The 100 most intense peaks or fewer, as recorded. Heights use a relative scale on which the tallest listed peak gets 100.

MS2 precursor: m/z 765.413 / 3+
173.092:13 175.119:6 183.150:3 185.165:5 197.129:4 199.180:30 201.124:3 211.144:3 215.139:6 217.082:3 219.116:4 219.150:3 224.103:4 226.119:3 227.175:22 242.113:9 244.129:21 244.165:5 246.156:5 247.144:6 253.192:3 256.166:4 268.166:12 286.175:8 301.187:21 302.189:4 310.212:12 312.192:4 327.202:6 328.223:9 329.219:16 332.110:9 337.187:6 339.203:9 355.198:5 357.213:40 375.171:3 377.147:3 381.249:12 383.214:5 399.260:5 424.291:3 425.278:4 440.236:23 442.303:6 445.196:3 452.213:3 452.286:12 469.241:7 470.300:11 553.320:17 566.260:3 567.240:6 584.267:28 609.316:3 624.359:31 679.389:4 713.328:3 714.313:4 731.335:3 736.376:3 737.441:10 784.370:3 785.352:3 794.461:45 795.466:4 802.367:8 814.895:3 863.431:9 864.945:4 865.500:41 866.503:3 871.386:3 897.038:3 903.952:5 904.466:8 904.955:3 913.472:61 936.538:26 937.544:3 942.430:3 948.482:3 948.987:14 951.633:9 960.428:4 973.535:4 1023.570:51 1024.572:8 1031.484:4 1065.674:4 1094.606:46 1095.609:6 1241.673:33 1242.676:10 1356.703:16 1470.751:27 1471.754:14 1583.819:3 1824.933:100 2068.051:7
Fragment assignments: 175.119 [y1+]; 246.156 [y2+]; 383.214 [y3+]; 440.236 [y4+]; 553.320 [y5+]; 737.441 [y7+]; 794.461 [y8+]; 865.500 [y9+]; 936.538 [y10+]; 1023.570 [y11+]; 1094.606 [y12+]; 1241.673 [y13+]; 1356.703 [y14+]; 1470.751 [y15+]; 1583.819 [y16+]; 1824.933 [y19+]; 948.482 [y20++]; 2068.051 [y22+]; 227.175 [b2+]; 328.223 [b3+]; 399.260 [b4+]; 470.300 [b5+]; 310.212 [b3-H2O+]; 381.249 [b4-H2O+]; 452.286 [b5-H2O+]; 199.180 [a2+]; 442.303 [a5+]; 173.092 [int. TA]; 197.129 [int. LT-H2O]; 201.124 [int. SI]; 215.139 [int. LT]; 224.103 [int. PGS-H2O]; 226.119 [int. APG]; 242.113 [int. PGS]; 244.129 [int. TAA]; 268.166 [int. LTA-H2O]; 286.175 [int. LTA]; 355.198 [int. PGSI]; 357.213 [int. LTAA]; 377.147 [int. NDF]; 469.241 [int. PGSIN]; 584.267 [int. PGSIND]; 795.466 [y8+ isotope]; 866.503 [y9+ isotope]; 937.544 [y10+ isotope]; 1024.572 [y11+ isotope]; 1095.609 [y12+ isotope]; 1242.676 [y13+ isotope]; 1471.754 [y15+ isotope]
Peptide call: ILTAAPGSINDFASAAGLALGHAR
Certainty: 99%
Modifications: none
Elemental formula: C101H164N30O31
Monoisotopic mass: 2293.2179 Da
Cleavages seen: 19 of 23
From protein: Aldose 1-epimerase (SMACR_05694, A0A8S8ZW59)
Residues: 234-257
Species: Sordaria macrospora

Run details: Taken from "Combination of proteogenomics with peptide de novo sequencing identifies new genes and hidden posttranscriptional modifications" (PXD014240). Source organism: Sordaria macrospora. The sample: strain: R19027 (wild type); genotype: wild type; genome: PRJNA391581; material: mycelium; time: 7 days; medium: BMM liquid medium; method: trypsin digestion, pH 8. Proteins were digested with trypsin.